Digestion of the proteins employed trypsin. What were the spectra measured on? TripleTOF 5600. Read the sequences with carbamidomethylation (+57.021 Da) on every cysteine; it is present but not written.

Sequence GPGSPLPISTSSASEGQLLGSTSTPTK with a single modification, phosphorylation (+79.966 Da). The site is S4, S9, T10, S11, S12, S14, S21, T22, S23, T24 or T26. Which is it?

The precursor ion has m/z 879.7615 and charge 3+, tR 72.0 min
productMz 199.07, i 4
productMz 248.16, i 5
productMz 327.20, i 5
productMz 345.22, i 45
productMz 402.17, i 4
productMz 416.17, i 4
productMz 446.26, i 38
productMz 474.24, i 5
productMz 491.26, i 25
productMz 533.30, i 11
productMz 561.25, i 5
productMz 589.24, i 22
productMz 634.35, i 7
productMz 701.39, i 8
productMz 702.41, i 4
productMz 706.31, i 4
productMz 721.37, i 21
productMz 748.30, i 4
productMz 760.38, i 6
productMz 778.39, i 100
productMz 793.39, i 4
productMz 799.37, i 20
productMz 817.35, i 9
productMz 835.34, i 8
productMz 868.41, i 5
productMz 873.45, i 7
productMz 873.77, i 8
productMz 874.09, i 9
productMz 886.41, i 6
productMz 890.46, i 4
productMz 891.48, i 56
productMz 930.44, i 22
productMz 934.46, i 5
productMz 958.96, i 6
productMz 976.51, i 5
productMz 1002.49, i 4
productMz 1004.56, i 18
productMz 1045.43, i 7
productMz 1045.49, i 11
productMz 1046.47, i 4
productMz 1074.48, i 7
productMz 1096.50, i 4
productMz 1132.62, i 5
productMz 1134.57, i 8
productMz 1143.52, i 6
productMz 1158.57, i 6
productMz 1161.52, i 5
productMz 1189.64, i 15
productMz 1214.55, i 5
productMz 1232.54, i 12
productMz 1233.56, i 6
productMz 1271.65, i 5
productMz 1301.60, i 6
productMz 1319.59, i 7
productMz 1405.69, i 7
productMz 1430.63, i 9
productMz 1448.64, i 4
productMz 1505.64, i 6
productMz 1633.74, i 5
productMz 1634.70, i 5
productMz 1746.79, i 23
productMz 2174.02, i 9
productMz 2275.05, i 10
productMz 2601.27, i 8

A fit to b6 at 589.24 and b8 at 799.37 is obtained with S4 and not with S9. The assignment to S4 agrees with b6 at 589.24, b8 at 799.37 and b9 at 886.41, while the assignment to T10 does not. The assignment to S4 agrees with b6 at 589.24, b8 at 799.37 and b9 at 886.41, while the assignment to S11 does not. The residue carrying it is S4: GPGS[Phospho]PLPISTSSASEGQLLGSTSTPTK.

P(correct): 0.98
Annotation:
- 248.16: y2
- 327.20: y3-H2O
- 345.22: y3
- 446.26: y4
- 491.26: b6-H3PO4
- 533.30: y5
- 561.25: a6
- 589.24: b6
- 634.35: y6
- 701.39: b8-H3PO4
- 721.37: y7
- 760.38: y8-H2O
- 778.39: y8
- 799.37: b8
- 868.41: b9-H2O
- 873.77: precursor-H2O+++
- 874.09: precursor-NH3+++
- 886.41: b9
- 891.48: y9
- 976.51: y20++
- 1004.56: y10
- 1074.48: b11
- 1132.62: y11
- 1134.57: b13-H3PO4
- 1143.52: b12-H2O
- 1161.52: b12
- 1189.64: y12
- 1214.55: b13-H2O
- 1232.54: b13
- 1233.56: y25-NH3++
- 1301.60: b14-H2O
- 1319.59: b14
- 1405.69: y14
- 1430.63: b15-H2O
- 1448.64: b15
- 1505.64: b16
- 1633.74: b17
- 1746.79: b18
- 2174.02: b23-H2O
- 2275.05: b24-H2O